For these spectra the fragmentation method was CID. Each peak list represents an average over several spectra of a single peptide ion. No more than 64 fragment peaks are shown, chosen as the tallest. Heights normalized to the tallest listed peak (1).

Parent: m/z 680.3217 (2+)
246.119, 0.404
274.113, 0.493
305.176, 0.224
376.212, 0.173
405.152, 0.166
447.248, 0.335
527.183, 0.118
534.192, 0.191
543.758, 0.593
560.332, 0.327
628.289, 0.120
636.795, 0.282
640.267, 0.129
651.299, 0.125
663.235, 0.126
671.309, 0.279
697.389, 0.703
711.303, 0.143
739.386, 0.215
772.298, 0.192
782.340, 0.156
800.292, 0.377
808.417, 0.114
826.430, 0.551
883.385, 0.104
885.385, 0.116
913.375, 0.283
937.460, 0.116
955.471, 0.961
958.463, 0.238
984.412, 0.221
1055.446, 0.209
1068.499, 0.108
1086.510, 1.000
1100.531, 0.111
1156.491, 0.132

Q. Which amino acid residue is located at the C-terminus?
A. Residue: lysine (K).

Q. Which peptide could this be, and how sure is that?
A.
#1 SWMEEHIAATGK	0.99

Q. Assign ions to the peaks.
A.
ion	m/z
y_10	1086.510
y_9	955.471
y_7	697.389
y_10^2	543.758
y_8	826.430
b_2	274.113
a_2	246.119
b_6	800.292
y_5	447.248
y_6	560.332
b_7	913.375
y_11^2	636.795
precursor-H2O^2	671.309
y_3	305.176
b_8	984.412
b_9	1055.446
a_6	772.298
b_4	534.192
y_4	376.212
b_3	405.152
b_10	1156.491
b_5	663.235
y_11-NH3^2	628.289
internal MEEH	527.183
y_9-H2O	937.460
a_7	885.385
y_8-H2O	808.417
y_10-H2O	1068.499

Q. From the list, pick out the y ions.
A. y3, y4, y5, y6, y7, y8, y9, y10 and y11.

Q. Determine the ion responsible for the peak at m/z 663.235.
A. That peak, m/z 663.235, is b_5: the first 5 residues (SWMEE), charge 1+.

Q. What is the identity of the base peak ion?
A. That's y_10 at m/z 1086.510, in other words the last 10 residues (MEEHIAATGK), charge 1+.

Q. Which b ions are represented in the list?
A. b2, b3, b4, b5, b6, b7, b8, b9 and b10.